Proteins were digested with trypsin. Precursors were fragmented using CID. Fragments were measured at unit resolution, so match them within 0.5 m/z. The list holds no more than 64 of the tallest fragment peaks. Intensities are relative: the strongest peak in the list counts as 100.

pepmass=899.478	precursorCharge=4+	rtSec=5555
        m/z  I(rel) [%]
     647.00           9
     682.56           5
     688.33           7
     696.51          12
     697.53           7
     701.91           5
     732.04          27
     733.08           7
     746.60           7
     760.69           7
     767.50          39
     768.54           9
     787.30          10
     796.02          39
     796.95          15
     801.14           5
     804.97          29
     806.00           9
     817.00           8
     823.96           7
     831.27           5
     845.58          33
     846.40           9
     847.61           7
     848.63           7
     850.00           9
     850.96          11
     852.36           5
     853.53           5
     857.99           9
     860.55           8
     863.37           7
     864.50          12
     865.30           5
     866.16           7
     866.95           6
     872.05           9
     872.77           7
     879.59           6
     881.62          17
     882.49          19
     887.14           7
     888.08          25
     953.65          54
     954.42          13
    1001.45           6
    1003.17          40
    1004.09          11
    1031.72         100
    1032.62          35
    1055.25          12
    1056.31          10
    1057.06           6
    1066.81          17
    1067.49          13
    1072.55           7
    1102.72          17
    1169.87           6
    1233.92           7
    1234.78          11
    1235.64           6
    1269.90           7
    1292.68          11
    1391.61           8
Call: AVLLADMAHISGLVAAGVIPSPFEYADVVTTTTHK (0.90)
Modifications: none; Elemental formula: C163H260N40O49S; Calculated monoisotopic mass: 3593.8804 Da; Explained intensity: 50%; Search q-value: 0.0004; Neutral mass: 3593.883 Da; Residues the ladder does not order: A1-L13, I19-S21, P22-Y25, D27-V28, T30-K35
Ions assigned:
688.33 y6
787.30 y7
1001.45 y9
1072.55 y10
804.97 y14 2+
953.65 y17 2+
1003.17 y18 2+
1031.72 y19 2+
1102.72 y21 2+
1292.68 b13
647.00 b13 2+
1391.61 b14
732.04 b15 2+
796.02 b17 2+
845.58 b18 2+
696.51 b14 2+ or b7-H2O
767.50 b16 2+ or b8-H2O